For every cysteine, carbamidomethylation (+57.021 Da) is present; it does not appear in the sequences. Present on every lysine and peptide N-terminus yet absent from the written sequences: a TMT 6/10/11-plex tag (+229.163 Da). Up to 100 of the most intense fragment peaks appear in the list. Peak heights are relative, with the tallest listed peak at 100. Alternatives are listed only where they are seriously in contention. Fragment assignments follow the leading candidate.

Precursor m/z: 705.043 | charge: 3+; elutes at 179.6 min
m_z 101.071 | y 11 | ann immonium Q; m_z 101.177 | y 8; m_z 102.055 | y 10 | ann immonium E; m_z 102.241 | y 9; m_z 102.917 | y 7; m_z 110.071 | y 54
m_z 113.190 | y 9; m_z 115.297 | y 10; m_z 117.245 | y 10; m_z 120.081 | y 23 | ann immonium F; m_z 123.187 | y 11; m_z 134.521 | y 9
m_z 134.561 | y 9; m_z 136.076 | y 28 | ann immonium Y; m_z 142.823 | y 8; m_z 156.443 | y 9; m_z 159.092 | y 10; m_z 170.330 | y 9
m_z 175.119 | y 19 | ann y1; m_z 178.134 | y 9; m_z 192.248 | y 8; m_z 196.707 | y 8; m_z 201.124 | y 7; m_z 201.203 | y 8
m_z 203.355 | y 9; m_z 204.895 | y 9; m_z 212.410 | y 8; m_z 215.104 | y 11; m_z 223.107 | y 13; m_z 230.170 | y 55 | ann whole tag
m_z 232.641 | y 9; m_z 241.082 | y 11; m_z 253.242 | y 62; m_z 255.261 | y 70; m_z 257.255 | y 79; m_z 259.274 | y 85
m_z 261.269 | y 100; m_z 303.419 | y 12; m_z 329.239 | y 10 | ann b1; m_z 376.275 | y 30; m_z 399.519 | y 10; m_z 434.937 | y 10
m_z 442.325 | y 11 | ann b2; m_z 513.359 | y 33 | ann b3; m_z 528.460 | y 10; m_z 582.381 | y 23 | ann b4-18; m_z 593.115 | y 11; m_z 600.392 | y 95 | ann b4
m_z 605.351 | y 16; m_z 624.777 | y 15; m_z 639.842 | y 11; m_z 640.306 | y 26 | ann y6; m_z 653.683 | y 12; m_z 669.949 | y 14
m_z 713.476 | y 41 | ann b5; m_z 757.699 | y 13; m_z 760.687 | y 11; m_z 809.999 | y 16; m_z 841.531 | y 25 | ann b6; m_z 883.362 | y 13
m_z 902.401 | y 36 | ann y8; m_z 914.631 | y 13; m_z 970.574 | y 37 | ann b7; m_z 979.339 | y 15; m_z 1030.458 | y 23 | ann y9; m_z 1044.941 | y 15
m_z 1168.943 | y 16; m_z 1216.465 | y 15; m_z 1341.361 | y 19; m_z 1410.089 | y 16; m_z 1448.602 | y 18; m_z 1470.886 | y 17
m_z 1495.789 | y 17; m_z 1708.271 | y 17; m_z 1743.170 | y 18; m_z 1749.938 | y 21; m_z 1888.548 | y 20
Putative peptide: VLASIQEIQFDTYSGGR
Confidence in the match: confident
Not ruled out: none
Mods: only the fixed ones; Molecular formula: C91[13C]4H150N23[15N]O30; Calculated monoisotopic mass: 2112.1054 Da; Share of listed intensity explained: 31%; Precursor neutral mass: 2112.107 Da; Order not fixed by the main ion series: F10-D11, T12-G16

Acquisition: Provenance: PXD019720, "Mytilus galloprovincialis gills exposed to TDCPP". Origin (species): Mytilus galloprovincialis. Conditions of this sample: run type: fraction series; material: gills; mixed conditions: control, solvent control (acetone) and TDCPP 10 µg/L at 7 and 28 days; extract: high pH reversed-phase peptide fraction; fraction: fraction 5. Proteins were digested with trypsin. What were the spectra measured on? LTQ Orbitrap Elite.